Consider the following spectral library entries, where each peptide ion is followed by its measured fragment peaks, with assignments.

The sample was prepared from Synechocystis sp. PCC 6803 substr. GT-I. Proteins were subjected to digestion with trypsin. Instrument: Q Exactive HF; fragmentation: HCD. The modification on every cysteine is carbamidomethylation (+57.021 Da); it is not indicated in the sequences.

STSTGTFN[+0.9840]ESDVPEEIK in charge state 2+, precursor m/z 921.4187
130.09 4 y1-17
136.08 3
143.08 9
147.11 4 y1
156.83 2
161.09 4 a2
166.92 2
171.08 3 b2-18
189.09 13 b2
212.46 3
222.03 2
227.10 2 int. PE
228.10 3
235.90 2
248.94 2
258.11 14 b3-18
260.20 9 y2
281.68 2
285.87 2
311.36 2
329.14 8
356.14 13 int. PEE
359.16 11 b4-18
371.23 3 y3-18
389.24 5 y3
398.17 4
449.47 3
469.23 4 int. PEEI
481.20 3
490.02 2
501.17 2
535.23 3 b6
615.34 100 y5
646.28 4
702.27 3
714.40 15 y6
720.28 3
818.38 3 y15-18^2+
829.43 5 y7
916.46 19 y8
993.45 4
1045.50 17 y9
1160.53 26 y10
1219.55 20
1285.65 3
1290.57 3 y11-17
1307.60 27 y11
1408.65 9 y12
1409.67 4
1465.67 20 y13
1486.70 3
Match confidence: 99%

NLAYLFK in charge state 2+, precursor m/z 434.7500
70.03 4
70.07 2
72.08 4
84.05 1
84.08 7 imm(K-17)
86.10 57 imm(L/I)
87.06 14 a1
88.04 21
101.07 1
112.11 4
115.05 1
120.08 9 imm(F)
129.10 18 y1-18
130.09 9 y1-17
136.08 16 imm(Y)
141.10 6
147.11 20 y1
155.12 14
157.13 2 int. LA-28
158.09 1
175.12 2
183.11 20
185.13 1 int. LA
200.14 100 a2
207.11 4 int. AY-28
211.11 4 b2-17
211.18 5
228.13 19 b2
233.17 5 int. LF-28
235.11 16 int. AY
237.12 4
240.13 3
249.16 9
254.15 1
261.16 2 int. LF
265.12 10
271.18 1 a3
276.17 6 y2-18
277.16 10 y2-17
279.08 1
282.15 1 b3-17
294.18 49 y2
299.17 5 b3
303.17 1
321.16 1
348.19 19 int. LAY
358.18 9
382.72 15
407.27 19 y3
417.72 31
428.18 4
471.26 3
499.26 1
503.30 1
541.27 4
570.33 16 y4
632.34 3
641.37 30 y5
764.43 2
Match confidence: 99%

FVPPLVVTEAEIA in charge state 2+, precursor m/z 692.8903
102.06 27 imm(E)
120.08 25 imm(F)
130.05 2
136.08 4
173.13 3
187.11 9
197.13 5
201.09 17
201.12 3
203.14 39 y2
210.03 2
211.14 2
213.09 2
215.14 3
219.15 41 a2
225.12 3
231.10 4
243.13 3
247.14 22 b2
302.13 5 int. TEA
308.20 12 int. PPL
310.21 2 int. PLV
312.12 2 int. EAE-18
314.17 4 y3-18
325.22 2
330.13 4 int. EAE
333.09 6
359.71 7
368.72 3
379.27 5
404.23 7
407.27 31 int. VPPL
431.18 7 int. TEAE
478.34 3
482.78 4
506.33 29 int. PPLVV
530.25 4
544.26 3
545.23 3
554.33 5 b5
589.37 5
607.38 8 int. PPLVVT
625.41 2 a6
629.32 3
653.40 15 b6
686.42 2
686.76 2
718.41 6
736.42 29
752.47 11 b7
789.45 4
807.46 34
837.44 3
839.45 3
853.52 3 b8
908.51 5
918.50 7
936.50 100
982.56 5 b9
1049.59 6
1053.60 8 b10
1083.57 4
1138.64 4 y11
1182.64 10 b11
Match confidence: 99%

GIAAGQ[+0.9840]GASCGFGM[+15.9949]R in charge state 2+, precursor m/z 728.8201
115.09 8 int. AA-28
120.10 4
130.02 5
143.08 10 int. AA
143.12 62 a2
171.11 76 b2
173.06 5
173.09 5
175.12 10 y1
183.98 4
185.13 4 int. IA
187.07 8 int. GQ[+0.9840]
187.38 4
197.13 18
200.10 5 int. AAG
239.90 4
242.15 100 b3
249.09 5
257.12 19
259.22 4
266.89 5
268.17 8
272.17 15
285.19 10 a4
313.19 9 b4
315.13 5 int. AGQ[+0.9840]G
315.18 8 y3-64
325.19 6
330.10 5
342.21 7
379.18 23 y3
387.23 5
392.79 5
415.67 7 y7^2+
479.70 7 y9^2+
482.97 5
519.26 6
544.22 17 y10^2+
550.51 5
563.72 9 y11-18^2+
572.73 7 y11^2+
583.27 22 y5
678.99 7
719.82 8 precursor-18^2+
743.30 18 y6
766.33 24 y7-64
819.35 5
830.33 46 y7
837.36 10 y8-64
894.39 23 y9-64
901.37 21 y8
958.39 37 y9
1023.43 10 y10-64
1079.47 9
1080.45 50 y11-64
1087.43 31 y10
1126.45 5 y11-18
1144.45 70 y11
1144.58 8
1150.51 6
1151.49 21 y12-64
1215.49 18 y12
1222.54 7
1286.53 6 y13
Match confidence: 99%